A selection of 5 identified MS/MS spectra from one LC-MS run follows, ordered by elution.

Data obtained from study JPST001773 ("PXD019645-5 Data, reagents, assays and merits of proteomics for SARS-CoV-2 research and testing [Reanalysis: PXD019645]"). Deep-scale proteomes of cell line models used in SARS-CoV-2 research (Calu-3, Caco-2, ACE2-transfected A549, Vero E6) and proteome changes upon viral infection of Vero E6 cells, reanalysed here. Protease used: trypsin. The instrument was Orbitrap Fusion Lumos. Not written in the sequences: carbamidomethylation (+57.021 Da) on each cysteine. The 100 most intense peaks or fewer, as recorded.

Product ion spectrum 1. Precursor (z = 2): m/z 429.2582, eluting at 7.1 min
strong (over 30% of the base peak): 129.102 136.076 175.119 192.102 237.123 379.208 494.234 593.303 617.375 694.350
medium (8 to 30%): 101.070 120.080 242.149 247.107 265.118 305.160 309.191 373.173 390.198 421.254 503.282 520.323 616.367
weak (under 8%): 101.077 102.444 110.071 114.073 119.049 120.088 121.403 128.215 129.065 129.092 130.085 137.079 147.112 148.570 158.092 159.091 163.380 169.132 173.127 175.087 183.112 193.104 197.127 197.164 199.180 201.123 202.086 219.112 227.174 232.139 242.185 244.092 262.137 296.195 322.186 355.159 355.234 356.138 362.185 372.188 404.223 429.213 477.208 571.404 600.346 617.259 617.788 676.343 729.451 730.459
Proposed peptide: GAILLQDK
Assignment confidence: good
Formula: C38H68N10O12 | Calculated monoisotopic mass: 856.5018 Da | Precursor error: +0.0 ppm | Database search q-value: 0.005 | Order not shown by the fragments: G1-A2
Fragment matches:
101.070: a2
129.065: b2
129.102: y1-H2O
130.085: y1-NH3
147.112: y1
242.149: b3
262.137: y2
355.234: b4
372.188: y3-H2O
373.173: y3-NH3
390.198: y3
503.282: y4
616.367: y5
729.451: y6
Looks chimeric with: YTVDGFR [z=2] - y1 175.119, b2 265.118, y2 322.186, y3 379.208, y4 494.234, y5 593.303, y6 694.350

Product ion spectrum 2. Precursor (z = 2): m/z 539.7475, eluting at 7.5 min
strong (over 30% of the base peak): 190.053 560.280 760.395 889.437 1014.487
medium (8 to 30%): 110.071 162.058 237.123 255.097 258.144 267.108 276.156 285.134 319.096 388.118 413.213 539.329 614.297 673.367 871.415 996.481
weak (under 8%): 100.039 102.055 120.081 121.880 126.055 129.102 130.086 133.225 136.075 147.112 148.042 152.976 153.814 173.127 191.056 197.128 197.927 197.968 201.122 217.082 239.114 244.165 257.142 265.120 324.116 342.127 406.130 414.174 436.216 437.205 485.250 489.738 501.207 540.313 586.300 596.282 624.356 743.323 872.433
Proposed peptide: (+42.01)-M(+15.99)ESIFHEK
Assignment confidence: firm
Formula: C47H71N11O16S | Calculated monoisotopic mass: 1077.4801 Da | Precursor error: +0.3 ppm | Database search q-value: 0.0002 | Order not shown by the fragments: none
Fragment matches:
102.055: imm. E
110.071: imm. H
120.081: imm. F
129.102: y1-H2O
130.086: y1-NH3
147.112: y1
162.058: a1
173.127: internal-SI-CO
190.053: b1
191.056: b1 iso1
201.122: internal-SI
217.082: internal-ES
239.114: internal-HE-CO
255.097: b2-CH4SO
258.144: y2-H2O
267.108: internal-HE
276.156: y2
285.134: internal-FH
319.096: b2
342.127: b3-CH4SO
388.118: b3-H2O
406.130: b3
413.213: y3
414.174: internal-FHE
436.216: y7-H2O++
485.250: internal-SIFH
501.207: b4-H2O
560.280: y4
673.367: y5
760.395: y6
871.415: y7-H2O
889.437: y7

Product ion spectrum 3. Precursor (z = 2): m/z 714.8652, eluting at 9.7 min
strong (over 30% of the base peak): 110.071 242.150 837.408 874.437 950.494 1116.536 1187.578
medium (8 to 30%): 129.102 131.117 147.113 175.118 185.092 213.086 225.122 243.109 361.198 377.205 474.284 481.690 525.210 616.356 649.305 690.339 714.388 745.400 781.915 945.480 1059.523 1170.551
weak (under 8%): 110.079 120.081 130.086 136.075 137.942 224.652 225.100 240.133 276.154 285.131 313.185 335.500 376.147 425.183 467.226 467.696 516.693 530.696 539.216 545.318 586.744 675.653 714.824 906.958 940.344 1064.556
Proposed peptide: LQAGNAEEAALWR
Assignment confidence: firm
Formula: C62H97N19O20 | Calculated monoisotopic mass: 1427.7157 Da | Precursor error: +0.1 ppm | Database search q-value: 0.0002 | Order not shown by the fragments: L1-Q2
Fragment matches:
175.118: y1
225.122: b2-NH3
242.150: b2
243.109: internal-AGN
313.185: b3
361.198: y2
467.226: b5-NH3
474.284: y3
545.318: y4
616.356: y5
649.305: y12-H2O++
745.400: y6
874.437: y7
945.480: y8
1059.523: y9
1116.536: y10
1170.551: y11-NH3
1187.578: y11

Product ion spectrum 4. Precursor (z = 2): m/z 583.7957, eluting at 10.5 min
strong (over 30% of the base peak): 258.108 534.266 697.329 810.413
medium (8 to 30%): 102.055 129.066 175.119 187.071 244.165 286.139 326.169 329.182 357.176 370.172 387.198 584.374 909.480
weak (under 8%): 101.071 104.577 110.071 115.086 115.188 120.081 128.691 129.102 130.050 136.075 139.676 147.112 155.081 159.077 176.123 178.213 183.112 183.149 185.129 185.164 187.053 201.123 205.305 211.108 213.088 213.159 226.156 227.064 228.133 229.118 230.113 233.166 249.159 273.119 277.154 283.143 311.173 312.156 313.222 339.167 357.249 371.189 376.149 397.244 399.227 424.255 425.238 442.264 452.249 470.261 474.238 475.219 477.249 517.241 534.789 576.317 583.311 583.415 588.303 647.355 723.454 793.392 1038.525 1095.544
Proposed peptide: AGEVLYFPDR
Assignment confidence: firm
Formula: C54H79N13O16 | Calculated monoisotopic mass: 1165.5768 Da | Precursor error: +0.1 ppm | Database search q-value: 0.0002 | Order not shown by the fragments: P8-D9
Fragment matches:
101.071: a2
102.055: imm. E
120.081: imm. F
129.066: b2
136.075: imm. Y
159.077: internal-GE-CO
175.119: y1
176.123: y1 iso1
185.164: internal-VL-CO
187.071: internal-GE
201.123: internal-EV-CO
211.108: internal-EV-H2O
213.088: internal-PD
213.159: internal-VL
229.118: internal-EV
230.113: a3
249.159: internal-LY-CO
258.108: b3
273.119: y2-NH3
277.154: internal-LY
286.139: internal-GEV
329.182: a4
339.167: b4-H2O
357.176: b4
370.172: y3-NH3
387.198: y3
442.264: a5
452.249: b5-H2O
470.261: b5
517.241: y4-NH3
534.266: y4
697.329: y5
793.392: y6-NH3
810.413: y6
909.480: y7
1038.525: y8
1095.544: y9

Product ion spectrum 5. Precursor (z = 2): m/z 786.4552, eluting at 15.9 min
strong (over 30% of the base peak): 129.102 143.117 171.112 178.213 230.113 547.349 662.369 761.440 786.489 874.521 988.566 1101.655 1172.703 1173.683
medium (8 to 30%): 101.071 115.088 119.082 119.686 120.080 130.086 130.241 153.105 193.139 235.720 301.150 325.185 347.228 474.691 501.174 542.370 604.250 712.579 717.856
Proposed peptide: GITQALNLVDSLSLK
Assignment confidence: firm
Formula: C69H122N18O23 | Calculated monoisotopic mass: 1570.8930 Da | Precursor error: +1.8 ppm | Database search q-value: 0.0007 | Order not shown by the fragments: G1-I2, T3-Q4, S11-L12, S13-K15
Fragment matches:
101.071: imm. Q
129.102: y1-H2O
130.086: y1-NH3
143.117: a2
153.105: b2-H2O
171.112: b2
230.113: internal-TQ
301.150: internal-TQA
347.228: y3
547.349: y5
662.369: y6
761.440: y7
874.521: y8
988.566: y9
1101.655: y10
1172.703: y11